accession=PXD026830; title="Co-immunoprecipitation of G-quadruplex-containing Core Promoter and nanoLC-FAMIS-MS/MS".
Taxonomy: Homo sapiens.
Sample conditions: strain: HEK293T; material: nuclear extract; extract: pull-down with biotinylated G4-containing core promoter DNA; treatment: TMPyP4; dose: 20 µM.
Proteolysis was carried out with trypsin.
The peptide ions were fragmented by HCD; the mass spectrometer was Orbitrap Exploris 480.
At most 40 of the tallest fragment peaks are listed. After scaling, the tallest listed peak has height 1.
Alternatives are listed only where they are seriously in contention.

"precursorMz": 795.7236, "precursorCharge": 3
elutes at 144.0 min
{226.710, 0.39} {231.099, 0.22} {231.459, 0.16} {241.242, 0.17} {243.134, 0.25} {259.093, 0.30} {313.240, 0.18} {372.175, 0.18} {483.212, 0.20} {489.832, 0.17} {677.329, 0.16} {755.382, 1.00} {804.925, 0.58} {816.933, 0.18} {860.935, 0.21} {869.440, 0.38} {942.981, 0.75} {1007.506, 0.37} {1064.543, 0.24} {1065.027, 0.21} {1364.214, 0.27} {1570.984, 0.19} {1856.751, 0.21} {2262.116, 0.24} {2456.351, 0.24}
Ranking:
* EELEFEVPFRDLGFNGAPYR, 90%
Calculated monoisotopic mass: 2384.1437 Da | Bond coverage: 7 of 19
Peak labels:
{226.710, 0.39}(none) {231.099, 0.22}(a2) {231.459, 0.16}(none) {241.242, 0.17}(none) {243.134, 0.25}(int(EL)) {259.093, 0.30}(b2) {313.240, 0.18}(none) {372.175, 0.18}(b3) {483.212, 0.20}(b4-H2O) {489.832, 0.17}(none) {677.329, 0.16}(y6) {755.382, 1.00}(y13++) {804.925, 0.58}(y14++) {816.933, 0.18}(none) {860.935, 0.21}(y15-NH3++) {869.440, 0.38}(y15++) {942.981, 0.75}(y16++) {1007.506, 0.37}(y17++) {1064.543, 0.24}(none) {1065.027, 0.21}(none) {1364.214, 0.27}(none) {1570.984, 0.19}(none) {1856.751, 0.21}(none) {2262.116, 0.24}(none) {2456.351, 0.24}(none)